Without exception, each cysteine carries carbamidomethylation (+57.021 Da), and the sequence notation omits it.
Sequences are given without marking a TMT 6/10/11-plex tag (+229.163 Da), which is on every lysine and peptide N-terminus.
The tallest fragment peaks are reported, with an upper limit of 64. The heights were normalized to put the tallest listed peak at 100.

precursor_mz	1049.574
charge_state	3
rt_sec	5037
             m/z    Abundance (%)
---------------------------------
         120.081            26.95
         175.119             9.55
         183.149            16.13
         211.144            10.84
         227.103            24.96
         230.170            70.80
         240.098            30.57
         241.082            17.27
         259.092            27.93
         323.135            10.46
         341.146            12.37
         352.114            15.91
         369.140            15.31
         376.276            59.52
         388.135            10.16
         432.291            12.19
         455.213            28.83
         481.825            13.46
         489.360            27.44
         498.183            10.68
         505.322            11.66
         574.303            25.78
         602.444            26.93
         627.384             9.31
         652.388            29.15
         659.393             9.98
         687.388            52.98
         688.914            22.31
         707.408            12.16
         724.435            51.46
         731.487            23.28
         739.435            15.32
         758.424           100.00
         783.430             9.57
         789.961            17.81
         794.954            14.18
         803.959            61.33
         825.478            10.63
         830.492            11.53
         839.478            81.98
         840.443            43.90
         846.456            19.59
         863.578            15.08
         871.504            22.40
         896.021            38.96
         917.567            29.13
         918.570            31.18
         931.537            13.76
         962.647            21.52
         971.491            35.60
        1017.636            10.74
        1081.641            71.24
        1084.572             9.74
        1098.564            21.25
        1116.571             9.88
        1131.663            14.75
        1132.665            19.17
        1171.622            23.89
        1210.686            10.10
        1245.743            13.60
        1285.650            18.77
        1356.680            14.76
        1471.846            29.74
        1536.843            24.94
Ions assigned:
m/z 376.276: y1
m/z 505.322: y2
m/z 652.388: y3
m/z 783.430: y4
m/z 840.443: y5
m/z 971.491: y6
m/z 1084.572: y7
m/z 1285.650: y9
m/z 1356.680: y10
m/z 863.578: b3
m/z 432.291: b3^2
m/z 962.647: b4
m/z 481.825: b4^2
m/z 688.914: b8^2
m/z 739.435: b9^2
m/z 803.959: b10^2
m/z 839.478: b11^2
m/z 896.021: b12^2
m/z 931.537: b13^2
m/z 794.954: b10-H2O^2
m/z 120.081: imm(F)
m/z 230.170: tag ion
Shortlist:
- IYKVPSTETEALASNLMGMFEK | 0.99
Chemical formula: C133[13C]12H235N28[15N]3O41S2 | Backbone bonds with an ion: 15 of 21 | Protein match: Rab GDP dissociation inhibitor alpha (Gdi1, P50396) | Position in protein: 116-137 | Neutral mass: 3145.700 Da | Stretches of unproven order: I1-K3, P5-E8, S14-N15
Further peaks fit a co-eluting peptide: DQTIAPSSSLFNPEDFKPLDPTQEPIFPPELLR (4+, m/z 1050.06): y1 175.119, b3 574.303, y5 627.384, b4 687.388, y6 724.435, b5 758.424, y7 871.504, y9 1081.641, b9 1116.571, y10 1210.686, y13 1536.843

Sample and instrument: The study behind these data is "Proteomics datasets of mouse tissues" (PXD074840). Sample source (organism): Mus musculus. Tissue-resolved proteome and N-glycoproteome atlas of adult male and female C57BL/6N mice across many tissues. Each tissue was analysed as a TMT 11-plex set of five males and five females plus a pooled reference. The protein sample was treated with trypsin for digestion. Tandem mass spectra were obtained on Orbitrap Exploris 240 by means of HCD fragmentation.